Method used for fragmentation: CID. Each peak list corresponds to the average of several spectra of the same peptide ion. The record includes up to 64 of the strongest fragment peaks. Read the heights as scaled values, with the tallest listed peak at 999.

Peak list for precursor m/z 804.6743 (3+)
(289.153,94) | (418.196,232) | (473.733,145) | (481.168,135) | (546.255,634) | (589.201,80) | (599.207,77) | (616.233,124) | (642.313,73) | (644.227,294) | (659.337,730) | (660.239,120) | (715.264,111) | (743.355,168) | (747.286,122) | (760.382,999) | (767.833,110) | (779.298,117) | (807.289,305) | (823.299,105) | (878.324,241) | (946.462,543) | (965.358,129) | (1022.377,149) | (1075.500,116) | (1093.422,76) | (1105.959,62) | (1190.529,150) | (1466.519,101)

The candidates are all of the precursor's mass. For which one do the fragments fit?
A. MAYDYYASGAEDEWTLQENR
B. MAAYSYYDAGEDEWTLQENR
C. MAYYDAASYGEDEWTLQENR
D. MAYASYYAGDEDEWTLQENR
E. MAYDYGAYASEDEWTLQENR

MAYDYYASGAEDEWTLQENR, option A.

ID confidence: 0.99
Peaks accounted for: 760.382 -> y6 | 659.337 -> y5 | 546.255 -> y4 | 946.462 -> y7 | 807.289 -> b6 | 644.227 -> b5 | 878.324 -> b7 | 418.196 -> y3 | 743.355 -> y6-NH3 | 1190.529 -> y9 | 1022.377 -> b9 | 473.733 -> y7++ | 481.168 -> b4 | 965.358 -> b8 | 616.233 -> a5 | 779.298 -> a6 | 1075.500 -> y8 | 767.833 -> y13++ | 1466.519 -> b13 | 289.153 -> y2 | 1093.422 -> b10 | 642.313 -> y5-NH3